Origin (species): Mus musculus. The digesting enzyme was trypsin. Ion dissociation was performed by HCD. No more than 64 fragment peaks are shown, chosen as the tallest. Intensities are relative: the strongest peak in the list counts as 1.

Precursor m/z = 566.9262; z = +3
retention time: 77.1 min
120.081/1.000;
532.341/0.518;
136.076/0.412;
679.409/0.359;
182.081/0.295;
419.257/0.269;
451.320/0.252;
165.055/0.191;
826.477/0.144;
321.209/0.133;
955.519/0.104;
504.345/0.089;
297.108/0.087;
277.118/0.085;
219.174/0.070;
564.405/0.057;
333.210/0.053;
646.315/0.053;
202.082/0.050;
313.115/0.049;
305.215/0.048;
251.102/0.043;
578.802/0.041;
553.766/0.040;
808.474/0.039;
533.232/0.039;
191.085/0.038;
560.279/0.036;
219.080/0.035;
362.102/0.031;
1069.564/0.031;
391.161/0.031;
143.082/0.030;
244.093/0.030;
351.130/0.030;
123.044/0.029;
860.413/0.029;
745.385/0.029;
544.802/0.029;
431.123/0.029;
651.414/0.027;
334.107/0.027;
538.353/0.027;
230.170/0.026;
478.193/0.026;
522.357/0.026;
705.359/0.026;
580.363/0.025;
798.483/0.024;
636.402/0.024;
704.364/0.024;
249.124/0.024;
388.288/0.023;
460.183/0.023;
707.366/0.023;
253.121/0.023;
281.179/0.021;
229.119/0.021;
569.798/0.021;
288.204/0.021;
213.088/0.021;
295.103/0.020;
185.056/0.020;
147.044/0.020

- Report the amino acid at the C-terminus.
  Tyrosine, written Y.

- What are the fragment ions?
  y1 +Y = 182.081 | y2 +D = 297.108 | b1 +[TMTpro]-N = 419.257 | b2 +I = 532.341 | b3 +F = 679.409 | b4 +F = 826.477 | b5 +E = 955.519 | b6 +N = 1069.564 | b4-H2O = 808.474 | a2 = 504.345 | a3 = 651.414 | a4 = 798.483 | internal SM-CO = 191.085 | internal NS = 202.082 | internal SM = 219.080 | internal EN = 244.093 | internal FE-CO = 249.124 | internal FE = 277.118 | internal SMD = 334.107 | internal MDD = 362.102 | internal FEN = 391.161 | internal FENS = 478.193 | F immonium = 120.081 | Y immonium = 136.076 | cleaved tag = 305.215

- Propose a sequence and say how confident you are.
  1. [TMTpro]-NIFFENSMDDY - 0.99

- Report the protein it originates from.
  Protein SCAI (Scai, Q8C8N2), residues 596 to 606.